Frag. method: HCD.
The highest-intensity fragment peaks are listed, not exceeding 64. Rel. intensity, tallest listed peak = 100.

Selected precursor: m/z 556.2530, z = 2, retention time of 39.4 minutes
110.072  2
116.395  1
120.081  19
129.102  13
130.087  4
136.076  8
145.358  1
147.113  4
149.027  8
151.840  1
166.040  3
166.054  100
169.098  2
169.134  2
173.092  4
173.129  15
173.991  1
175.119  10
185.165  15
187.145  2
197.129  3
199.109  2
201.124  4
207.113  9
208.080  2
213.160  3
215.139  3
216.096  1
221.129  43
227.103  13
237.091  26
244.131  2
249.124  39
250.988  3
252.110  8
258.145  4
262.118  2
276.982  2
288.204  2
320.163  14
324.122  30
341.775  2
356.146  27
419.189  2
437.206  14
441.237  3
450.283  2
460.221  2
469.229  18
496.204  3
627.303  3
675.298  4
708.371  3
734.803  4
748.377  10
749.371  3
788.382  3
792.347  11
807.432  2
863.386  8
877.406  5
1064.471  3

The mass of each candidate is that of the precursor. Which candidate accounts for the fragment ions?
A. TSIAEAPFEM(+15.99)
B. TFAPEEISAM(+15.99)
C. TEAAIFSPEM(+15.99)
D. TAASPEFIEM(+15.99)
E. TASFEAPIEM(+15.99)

Candidate B. The number of matched b and y ions is 1 for A, 10 for B, 1 for C, 3 for D and 2 for E.

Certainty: confident
Fragment matches:
| m/z | ion |
|---|---|
| 166.054 | y1 |
| 221.129 | a2 |
| 249.124 | b2 |
| 324.122 | y3 |
| 356.146 | internal PEE |
| 237.091 | y2 |
| 120.081 | immonium F |
| 469.229 | internal PEEI |
| 173.129 | internal IS-CO |
| 320.163 | b3 |
| 437.206 | y4 |
| 227.103 | internal PE |
| 792.347 | y7 |
| 863.386 | y8 |
| 173.092 | y2-CH4SO |
| 675.298 | b6 |
| 201.124 | internal IS |
| 627.303 | internal PEEISA |
| 788.382 | b7 |
| 199.109 | internal PE-CO |
| 169.098 | internal AP |